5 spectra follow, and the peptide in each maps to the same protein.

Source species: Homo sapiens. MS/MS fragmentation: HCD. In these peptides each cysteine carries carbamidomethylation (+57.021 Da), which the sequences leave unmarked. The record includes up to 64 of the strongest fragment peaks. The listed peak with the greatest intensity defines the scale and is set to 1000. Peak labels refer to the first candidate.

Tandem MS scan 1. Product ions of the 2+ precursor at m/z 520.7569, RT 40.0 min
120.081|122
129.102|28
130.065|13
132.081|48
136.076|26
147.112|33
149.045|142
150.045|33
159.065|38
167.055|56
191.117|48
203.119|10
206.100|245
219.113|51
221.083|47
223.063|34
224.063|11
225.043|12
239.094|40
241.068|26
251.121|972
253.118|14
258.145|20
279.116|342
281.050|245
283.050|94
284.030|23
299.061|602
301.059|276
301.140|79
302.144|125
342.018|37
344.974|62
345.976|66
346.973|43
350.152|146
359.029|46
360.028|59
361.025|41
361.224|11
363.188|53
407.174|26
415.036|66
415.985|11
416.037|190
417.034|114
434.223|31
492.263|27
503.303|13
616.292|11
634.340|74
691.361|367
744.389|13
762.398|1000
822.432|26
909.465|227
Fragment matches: 762.398 y8+, 251.121 a2+, 691.361 y7+, 279.116 b2+, 909.465 y9+, 350.152 b3+, 120.081 imm(F), 634.340 y6+, 363.188 y3+, 219.113 internal-FA, 191.117 internal-FA-CO, 147.112 y1+, 434.223 y4+, 129.102 y1-H2O+, 407.174 b4+, 258.145 y2-H2O+, 744.389 y8-H2O+
Sequence: MFAGISASEK
Assignment confidence: 99%
Close rivals: none

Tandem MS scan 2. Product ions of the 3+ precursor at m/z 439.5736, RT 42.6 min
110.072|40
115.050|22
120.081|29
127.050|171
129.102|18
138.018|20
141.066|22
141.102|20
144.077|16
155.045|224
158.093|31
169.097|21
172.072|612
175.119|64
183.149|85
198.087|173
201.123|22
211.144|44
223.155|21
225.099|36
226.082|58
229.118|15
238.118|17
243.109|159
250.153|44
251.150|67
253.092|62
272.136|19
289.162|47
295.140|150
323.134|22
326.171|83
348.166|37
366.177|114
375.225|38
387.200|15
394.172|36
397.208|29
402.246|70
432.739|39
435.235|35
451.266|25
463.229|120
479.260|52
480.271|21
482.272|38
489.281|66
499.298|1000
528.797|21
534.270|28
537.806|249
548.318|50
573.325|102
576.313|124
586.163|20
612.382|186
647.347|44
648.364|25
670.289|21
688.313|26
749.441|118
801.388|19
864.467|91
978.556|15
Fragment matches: 499.298 y4+, 172.072 b2+, 537.806 y9++, 155.045 b2-NH3+, 612.382 y5+, 243.109 b3+, 576.313 internal-PLDHL, 463.229 internal-PLDH, 749.441 y6+, 366.177 internal-LDH, 573.325 y10++, 864.467 y7+, 183.149 internal-PL-CO, 326.171 internal-PLD, 402.246 y3+, 251.150 internal-HL, 489.281 y8++, 175.119 y1+, 253.092 internal-DH, 226.082 b3-NH3+, 479.260 internal-LDHL, 289.162 y2+, 250.153 y4++, 211.144 internal-PL, 110.072 imm(H), 432.739 y7++, 482.272 y4-NH3+, 375.225 y6++, 225.099 b3-H2O+, 435.235 b5-H2O+, 158.093 y1-NH3+, 397.208 internal-APLD, 323.134 b4-NH3+, 201.123 internal-LD-CO, 169.097 internal-AP, 480.271 y8-H2O++, 223.155 internal-HL-CO, 528.797 y9-H2O++, 141.102 internal-AP-CO, 801.388 b8-NH3+, 272.136 y2-NH3+, 144.077 a2+, 229.118 internal-LD
Sequence: GNAPLDHLPLNR
Assignment confidence: 99%
Close rivals: none

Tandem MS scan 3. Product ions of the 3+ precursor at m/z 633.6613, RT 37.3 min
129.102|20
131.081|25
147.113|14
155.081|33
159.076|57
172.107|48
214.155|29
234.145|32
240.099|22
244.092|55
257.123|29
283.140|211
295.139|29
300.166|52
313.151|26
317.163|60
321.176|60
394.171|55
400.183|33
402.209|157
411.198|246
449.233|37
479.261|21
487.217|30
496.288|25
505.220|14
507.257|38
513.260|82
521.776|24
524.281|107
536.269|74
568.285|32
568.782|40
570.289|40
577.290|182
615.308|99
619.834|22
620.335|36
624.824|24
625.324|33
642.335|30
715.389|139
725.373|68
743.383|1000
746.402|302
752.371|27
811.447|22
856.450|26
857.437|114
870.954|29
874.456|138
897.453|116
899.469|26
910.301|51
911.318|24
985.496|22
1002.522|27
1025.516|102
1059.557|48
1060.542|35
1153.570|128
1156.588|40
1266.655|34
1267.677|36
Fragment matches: 743.383 b7+, 746.402 y7+, 411.198 internal-PGQQ, 283.140 internal-PGQ, 577.290 b11++, 402.209 b4+, 715.389 a7+, 874.456 y8+, 1153.570 b11+, 897.453 b9+, 857.437 y8-NH3+, 524.281 internal-PGQQI, 1025.516 b10+, 615.308 y6-H2O+, 513.260 b10++, 536.269 y5+, 725.373 b7-H2O+, 321.176 y3+, 317.163 y6++, 159.076 b2+, 568.782 b11-NH3++, 570.289 y11-NH3++, 1156.588 y11+, 449.233 y4+, 1266.655 b12+, 625.324 b12-NH3++, 155.081 internal-PG, 400.183 internal-PSQS, 568.285 b11-H2O++, 234.145 y2+, 487.217 internal-PSQSS, 257.123 internal-QQ, 295.139 internal-PSQ-H2O, 870.954 y16++, 1002.522 y9+, 899.469 y17++, 313.151 internal-PSQ, 856.450 y8-H2O+, 131.081 a2+, 624.824 b12-H2O++, 985.496 y9-NH3+, 129.102 y1-H2O+, 147.113 y1+
Sequence: TGSRPPFPGQQIPSQSSK
Assignment confidence: 99%
Close rivals: none

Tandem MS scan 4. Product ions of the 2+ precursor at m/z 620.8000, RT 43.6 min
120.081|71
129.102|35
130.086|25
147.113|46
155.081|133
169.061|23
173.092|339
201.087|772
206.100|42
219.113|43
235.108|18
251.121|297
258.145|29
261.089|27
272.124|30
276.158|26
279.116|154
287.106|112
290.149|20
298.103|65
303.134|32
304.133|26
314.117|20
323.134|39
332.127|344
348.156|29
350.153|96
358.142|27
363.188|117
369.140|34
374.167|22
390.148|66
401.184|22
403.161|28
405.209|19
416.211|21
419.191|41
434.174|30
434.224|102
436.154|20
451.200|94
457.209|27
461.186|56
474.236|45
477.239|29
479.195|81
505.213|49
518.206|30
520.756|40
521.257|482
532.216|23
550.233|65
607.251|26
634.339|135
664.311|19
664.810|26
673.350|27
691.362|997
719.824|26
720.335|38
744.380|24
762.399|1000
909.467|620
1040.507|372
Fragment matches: 762.399 y8+, 691.362 y7+, 201.087 b2+, 909.467 y9+, 521.257 y5+, 1040.507 y10+, 332.127 b3+, 173.092 a2+, 251.121 internal-MF-CO, 279.116 internal-MF, 634.339 y6+, 363.188 y3+, 434.224 y4+, 350.153 internal-MFA, 451.200 a4+, 479.195 b4+, 120.081 imm(F), 550.233 b5+, 461.186 b4-H2O+, 147.113 y1+, 219.113 internal-FA, 520.756 y10++, 720.335 b7+, 129.102 y1-H2O+, 258.145 y2-H2O+, 673.350 y7-H2O+, 261.089 internal-EM, 276.158 y2+, 607.251 b6+, 304.133 a3+, 130.086 y1-NH3+, 416.211 y4-H2O+, 314.117 b3-H2O+
Sequence: AEMFAGISASEK
Assignment confidence: 99%
Close rivals: none

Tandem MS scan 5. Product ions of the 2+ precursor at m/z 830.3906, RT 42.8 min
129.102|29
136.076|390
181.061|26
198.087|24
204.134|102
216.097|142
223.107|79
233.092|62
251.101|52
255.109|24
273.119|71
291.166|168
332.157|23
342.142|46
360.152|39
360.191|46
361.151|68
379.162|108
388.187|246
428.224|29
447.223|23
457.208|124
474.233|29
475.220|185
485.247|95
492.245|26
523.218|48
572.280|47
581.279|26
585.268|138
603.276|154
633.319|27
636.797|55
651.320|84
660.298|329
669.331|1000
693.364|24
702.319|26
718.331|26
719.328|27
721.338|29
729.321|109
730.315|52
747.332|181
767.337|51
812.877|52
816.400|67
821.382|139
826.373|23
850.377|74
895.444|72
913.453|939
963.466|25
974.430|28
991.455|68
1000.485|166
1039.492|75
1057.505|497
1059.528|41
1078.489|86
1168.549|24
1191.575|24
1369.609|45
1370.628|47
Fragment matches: 669.331 y7+, 913.453 y9+, 1057.505 y11+, 136.076 imm(Y), 660.298 b6+, 388.187 b3+, 475.220 b4+, 747.332 b7+, 291.166 y3+, 1000.485 y10+, 603.276 b5+, 216.097 internal-SQ, 821.382 precursor-H2O++, 585.268 b5-H2O+, 457.208 b4-H2O+, 729.321 b7-H2O+, 379.162 internal-YSQ, 204.134 y2+, 485.247 y5+, 651.320 y7-H2O+, 223.107 internal-YS-CO, 1039.492 y11-H2O+, 895.444 y9-H2O+, 273.119 internal-SQG, 991.455 b9+, 361.151 internal-YSQ-H2O, 816.400 y8+, 233.092 internal-YS-H2O, 636.797 y13++, 251.101 internal-YS, 572.280 y6+, 360.191 a3+, 1369.609 b13+, 360.152 internal-SQGS, 428.224 y4+, 129.102 y1-H2O+, 974.430 b9-NH3+, 492.245 internal-IYSQ, 718.331 y14++, 198.087 internal-SQ-H2O, 255.109 internal-SQG-H2O, 826.373 b8-H2O+, 447.223 a4+
Sequence: [-17.0265]-QIYSQGSPFPSGHSGK
Assignment confidence: 99%
Close rivals: none

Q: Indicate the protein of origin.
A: Aryl hydrocarbon receptor nuclear translocator 2 (ARNT2, Q9HBZ2).

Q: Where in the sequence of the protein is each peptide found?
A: GNAPLDHLPLNR (244-255), AEMFAGISASEK (496-507), MFAGISASEK (498-507), QIYSQGSPFPSGHSGK (520-535), TGSRPPFPGQQIPSQSSK (575-592).

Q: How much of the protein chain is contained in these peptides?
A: 58 of 717 residues (8%).